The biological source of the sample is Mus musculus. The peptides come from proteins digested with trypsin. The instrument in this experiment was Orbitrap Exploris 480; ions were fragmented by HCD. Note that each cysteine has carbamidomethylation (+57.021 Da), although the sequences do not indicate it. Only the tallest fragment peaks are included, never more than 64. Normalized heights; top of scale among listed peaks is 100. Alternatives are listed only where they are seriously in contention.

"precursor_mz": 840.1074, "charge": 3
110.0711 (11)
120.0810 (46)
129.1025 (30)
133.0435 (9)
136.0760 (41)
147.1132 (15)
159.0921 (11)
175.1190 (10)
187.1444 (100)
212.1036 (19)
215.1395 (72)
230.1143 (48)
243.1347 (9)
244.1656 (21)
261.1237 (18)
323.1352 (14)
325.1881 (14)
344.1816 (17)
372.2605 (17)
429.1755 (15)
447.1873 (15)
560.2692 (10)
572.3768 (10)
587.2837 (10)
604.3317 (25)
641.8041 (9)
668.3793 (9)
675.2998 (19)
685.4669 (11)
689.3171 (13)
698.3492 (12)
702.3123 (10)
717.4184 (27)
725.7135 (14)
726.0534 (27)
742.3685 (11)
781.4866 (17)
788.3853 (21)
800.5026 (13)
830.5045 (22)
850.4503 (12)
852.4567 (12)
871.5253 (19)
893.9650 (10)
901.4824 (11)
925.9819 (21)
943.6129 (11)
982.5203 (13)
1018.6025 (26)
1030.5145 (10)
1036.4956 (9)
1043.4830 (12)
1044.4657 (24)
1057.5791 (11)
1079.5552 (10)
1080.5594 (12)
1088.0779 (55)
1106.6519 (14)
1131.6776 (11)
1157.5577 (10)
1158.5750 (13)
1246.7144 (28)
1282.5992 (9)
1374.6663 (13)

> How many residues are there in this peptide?
Number of residues: 22.

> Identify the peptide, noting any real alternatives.
TLEPNLFDDNIDIFADLTVKPK
Match probability: 0.99

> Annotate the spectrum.
147.1132 = y1, 244.1656 = y2, 372.2605 = y3, 572.3768 = y5, 685.4669 = y6, 871.5253 = y8, 1018.6025 = y9, 1131.6776 = y10, 1246.7144 = y11, 852.4567 = y15²⁺, 925.9819 = y16²⁺, 982.5203 = y17²⁺, 1088.0779 = y19²⁺, 725.7135 = y19³⁺, 215.1395 = b2, 344.1816 = b3, 129.1025 = y1-H2O, 1079.5552 = y19-NH3²⁺, 187.1444 = a2, 212.1036 = PN internal, 243.1347 = LE internal, 325.1881 = PNL internal, 587.2837 = PNLFD internal, 702.3123 = PNLFDD internal, 120.0810 = F immonium, 726.0534 = y19³⁺+i